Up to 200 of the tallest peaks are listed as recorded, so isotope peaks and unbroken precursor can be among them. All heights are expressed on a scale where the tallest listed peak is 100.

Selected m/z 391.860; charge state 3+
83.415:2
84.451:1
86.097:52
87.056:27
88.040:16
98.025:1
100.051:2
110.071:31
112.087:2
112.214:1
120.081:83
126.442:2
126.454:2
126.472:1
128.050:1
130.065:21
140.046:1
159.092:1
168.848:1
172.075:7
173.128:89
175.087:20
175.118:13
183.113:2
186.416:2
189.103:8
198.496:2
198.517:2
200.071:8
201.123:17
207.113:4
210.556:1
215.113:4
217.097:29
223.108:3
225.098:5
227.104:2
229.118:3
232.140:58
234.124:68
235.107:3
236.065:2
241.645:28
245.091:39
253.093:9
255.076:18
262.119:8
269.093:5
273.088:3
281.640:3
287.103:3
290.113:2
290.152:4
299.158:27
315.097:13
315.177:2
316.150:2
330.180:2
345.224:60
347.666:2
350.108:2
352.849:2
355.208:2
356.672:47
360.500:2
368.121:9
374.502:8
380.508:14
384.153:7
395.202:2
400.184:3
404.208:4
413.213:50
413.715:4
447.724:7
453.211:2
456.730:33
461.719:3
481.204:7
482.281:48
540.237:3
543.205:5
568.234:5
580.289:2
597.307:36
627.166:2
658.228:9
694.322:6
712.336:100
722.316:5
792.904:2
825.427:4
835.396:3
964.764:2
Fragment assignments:
175.118: y1
232.140: y2
345.224: y3
482.281: y4
241.645: y4++
597.307: y5
299.158: y5++
712.336: y6
356.672: y6++
825.427: y7
413.213: y7++
456.730: y8++
262.119: b2
215.113: y2-NH3
580.289: y5-NH3
290.152: y5-H2O++
694.322: y6-H2O
347.666: y6-H2O++
404.208: y7-H2O++
447.724: y8-H2O++
245.091: b2-NH3
87.056: a1
234.124: a2
173.128: SL-CO internal
183.113: SL-H2O internal
201.123: SL internal
207.113: FS-CO internal
217.097: FS-H2O internal
225.098: DH-CO internal
229.118: LD internal
235.107: FS internal
253.093: DH internal
316.150: SLD internal
368.121: DDH internal
481.204: LDDH internal
86.097: immonium L/I
88.040: immonium D
110.071: immonium H
112.087: immonium R-NH3
120.081: immonium F
413.715: y7++ isotope
Peptide candidates:
* NFSLDDHIGR | near certain, 99%
Chemical formula: C50H76N16O17
Intensity explained: 82%
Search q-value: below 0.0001
Measured neutral mass: 1172.558 Da
Stretches of unproven order: N1-F2

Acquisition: Organism(s): Sordaria macrospora. The digest was prepared with trypsin.